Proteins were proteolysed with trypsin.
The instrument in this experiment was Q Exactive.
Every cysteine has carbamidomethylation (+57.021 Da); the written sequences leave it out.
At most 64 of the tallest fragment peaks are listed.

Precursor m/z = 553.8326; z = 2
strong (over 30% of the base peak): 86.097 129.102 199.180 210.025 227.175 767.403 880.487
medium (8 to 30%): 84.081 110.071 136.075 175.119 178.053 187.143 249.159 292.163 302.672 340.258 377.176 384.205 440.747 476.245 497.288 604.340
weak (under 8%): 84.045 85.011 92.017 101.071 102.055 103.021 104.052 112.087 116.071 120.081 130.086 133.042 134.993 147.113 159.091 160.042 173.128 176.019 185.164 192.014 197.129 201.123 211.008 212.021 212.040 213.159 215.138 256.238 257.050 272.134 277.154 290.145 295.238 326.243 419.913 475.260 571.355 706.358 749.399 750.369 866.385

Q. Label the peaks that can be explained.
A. {"175.12": "y1 +R", "290.15": "y2 +N(deam)", "377.18": "y3 +S", "476.25": "y4 +V", "604.34": "y5 +K", "302.67": "y5^2+", "767.40": "y6 +Y", "384.21": "y6^2+", "880.49": "y7 +I", "440.75": "y7^2+", "497.29": "y8^2+ +L", "227.18": "b2 +LL", "340.26": "b3 +I", "272.13": "y2-H2O", "749.40": "y6-H2O", "750.37": "y6-NH3", "199.18": "a2", "249.16": "internal IY-CO", "277.15": "internal IY", "292.16": "internal YK", "84.08": "K-NH3 immonium", "86.10": "L/I immonium", "112.09": "R-NH3 immonium", "136.08": "Y immonium"}

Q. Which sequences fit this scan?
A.
1) LLIYKVSN(deam)R (98%)

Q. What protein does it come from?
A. Probable non-functional immunoglobulin kappa variable 2D-24 (IGKV2D-24, A0A075B6R9, Homo sapiens), residues 71 to 79; the same sequence is also encoded elsewhere (other genes: 23).